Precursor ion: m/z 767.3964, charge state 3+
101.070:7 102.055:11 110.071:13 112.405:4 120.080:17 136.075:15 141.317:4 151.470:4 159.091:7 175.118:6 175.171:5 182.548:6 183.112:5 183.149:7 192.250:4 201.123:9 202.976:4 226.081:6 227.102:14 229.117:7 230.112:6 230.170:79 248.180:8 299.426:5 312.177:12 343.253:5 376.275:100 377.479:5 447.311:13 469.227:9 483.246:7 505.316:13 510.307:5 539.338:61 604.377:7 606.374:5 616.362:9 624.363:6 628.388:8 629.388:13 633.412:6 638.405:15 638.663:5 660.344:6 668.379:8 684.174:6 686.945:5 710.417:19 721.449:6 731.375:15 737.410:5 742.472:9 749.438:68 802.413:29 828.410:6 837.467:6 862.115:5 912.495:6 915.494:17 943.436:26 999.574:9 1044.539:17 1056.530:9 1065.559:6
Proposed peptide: [TMT6plex]-DDLSAALEVTIDC[Carbamidomethyl]YEK[TMT6plex]
Confidence: very high
Other contenders: none close
Chemical formula: C94[13C]8H164N20[15N]2O35S; Precursor mass error: +0.6 ppm; Share of listed intensity explained: 43%; Backbone bonds with an ion: 11 of 15
Fragment matches: 376.28 y1 +K[TMT6plex] | 505.32 y2 +E | 668.38 y3 +Y | 828.41 y4 +C[Carbamidomethyl] | 943.44 y5 +D | 1056.53 y6 +I | 660.34 b4 | 731.38 b5 +A | 802.41 b6 +A | 915.49 b7 +L | 1044.54 b8 +E | 230.11 internal-SAA | 102.06 immonium E | 136.08 immonium Y | 230.17 whole tag

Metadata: Sample organism: Felis catus. Recorded for this sample: material: kidney cortex. The protein sample was treated with trypsin for digestion. Data acquired on Orbitrap Fusion Lumos.